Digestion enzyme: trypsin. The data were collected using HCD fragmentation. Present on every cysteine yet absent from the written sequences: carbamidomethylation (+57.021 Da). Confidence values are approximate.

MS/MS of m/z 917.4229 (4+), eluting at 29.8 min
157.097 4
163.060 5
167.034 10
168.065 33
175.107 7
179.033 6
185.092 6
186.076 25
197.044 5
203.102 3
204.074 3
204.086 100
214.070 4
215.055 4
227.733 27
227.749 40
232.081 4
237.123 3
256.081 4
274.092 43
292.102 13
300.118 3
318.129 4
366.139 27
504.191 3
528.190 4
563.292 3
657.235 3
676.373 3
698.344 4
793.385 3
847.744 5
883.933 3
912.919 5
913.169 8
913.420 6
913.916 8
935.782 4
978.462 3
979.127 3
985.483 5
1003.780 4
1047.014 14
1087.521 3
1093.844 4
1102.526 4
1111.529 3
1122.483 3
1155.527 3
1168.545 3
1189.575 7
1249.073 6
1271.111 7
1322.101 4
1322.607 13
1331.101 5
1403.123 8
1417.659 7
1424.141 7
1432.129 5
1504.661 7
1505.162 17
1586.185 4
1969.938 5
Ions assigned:
| m/z | ion |
|---|---|
| 1417.659 | y13 |
| 1047.014 | y19++ |
| 698.344 | y19+++ |
| 1111.529 | y20++ |
| 1189.575 | y22++ |
| 793.385 | y22+++ |
| 1271.111 | y23++ |
| 847.744 | y23+++ |
| 935.782 | y25+++ |
| 978.462 | y26+++ |
| 1155.527 | y31+++ |
| 203.102 | b2 |
| 318.129 | b3 |
| 504.191 | b5 |
| 1102.526 | y20-H2O++ |
| 185.092 | b2-H2O |
| 300.118 | b3-H2O |
| 175.107 | a2 |
| 912.919 | parent-H2O++++ |
| 913.169 | parent-NH3++++ |
| 913.420 | parent-NH3++++ isotope |
Call: TTDADETQTYYGVEPSLQHLPAKENQEESGNSK (0.90)
Modifications: none; Elemental formula: C154H236N42O62; Cleavages seen: 10 of 32; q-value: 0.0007; Precursor neutral mass: 3665.662 Da